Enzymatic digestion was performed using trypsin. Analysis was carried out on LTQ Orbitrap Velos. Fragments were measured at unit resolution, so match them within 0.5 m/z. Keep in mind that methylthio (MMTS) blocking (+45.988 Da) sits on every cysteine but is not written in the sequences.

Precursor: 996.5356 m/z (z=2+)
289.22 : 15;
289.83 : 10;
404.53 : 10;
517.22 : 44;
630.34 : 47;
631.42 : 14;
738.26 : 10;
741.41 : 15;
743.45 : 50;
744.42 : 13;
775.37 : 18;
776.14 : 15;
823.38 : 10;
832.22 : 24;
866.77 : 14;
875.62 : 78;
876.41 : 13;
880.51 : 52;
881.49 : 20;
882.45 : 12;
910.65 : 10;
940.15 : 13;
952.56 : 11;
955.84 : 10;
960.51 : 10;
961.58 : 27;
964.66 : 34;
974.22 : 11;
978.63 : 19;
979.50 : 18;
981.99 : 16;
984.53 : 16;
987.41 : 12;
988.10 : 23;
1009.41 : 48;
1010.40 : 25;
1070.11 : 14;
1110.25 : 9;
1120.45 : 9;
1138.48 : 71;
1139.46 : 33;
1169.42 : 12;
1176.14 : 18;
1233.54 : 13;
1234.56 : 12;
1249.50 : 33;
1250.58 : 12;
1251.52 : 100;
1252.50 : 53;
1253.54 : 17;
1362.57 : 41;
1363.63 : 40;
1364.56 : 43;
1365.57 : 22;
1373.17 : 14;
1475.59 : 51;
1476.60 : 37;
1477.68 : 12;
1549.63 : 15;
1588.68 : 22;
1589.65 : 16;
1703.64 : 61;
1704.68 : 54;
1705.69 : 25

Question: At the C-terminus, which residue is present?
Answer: Arginine [R].

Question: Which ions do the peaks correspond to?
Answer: 289.22 [y2]; 517.22 [y4]; 630.34 [y5]; 743.45 [y6]; 880.51 [y7]; 1009.41 [y8]; 1138.48 [y9]; 1251.52 [y10]; 1364.56 [y11]; 1549.63 [y13]; 775.37 [y13^2]; 832.22 [y14^2]; 875.62 [y15^2]; 940.15 [y16^2]; 741.41 [b7]; 1249.50 [b11]; 1362.57 [b12]; 1475.59 [b13]; 1588.68 [b14]; 1703.64 [b15]; 1120.45 [y9-18]; 1233.54 [y10-18]; 987.41 [p-18^2]; 631.42 [y5 13C]; 744.42 [y6 13C]; 881.49 [y7 13C]; 1010.40 [y8 13C]; 1139.46 [y9 13C]; 1234.56 [y10-18 13C]; 1250.58 [b11 13C]; 1252.50 [y10 13C]; 1363.63 [b12 13C]; 1365.57 [y11 13C]; 1476.60 [b13 13C]; 1589.65 [b14 13C]; 1704.68 [b15 13C]

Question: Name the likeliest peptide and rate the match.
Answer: IESLGQILEEHLILDNR
How sure: high

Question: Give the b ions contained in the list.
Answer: b7, b11, b12, b13, b14 and b15.

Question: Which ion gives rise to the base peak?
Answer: That's y10 at m/z 1251.52, in other words the last 10 residues (LEEHLILDNR), charge 1+.

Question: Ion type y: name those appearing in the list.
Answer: y2, y4, y5, y6, y7, y8, y9, y10, y11, y13, y14, y15 and y16.

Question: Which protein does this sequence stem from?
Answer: EF-hand domain-containing protein (BEMITA_LOCUS213, A0AAI8UUF8), residues 551 to 567.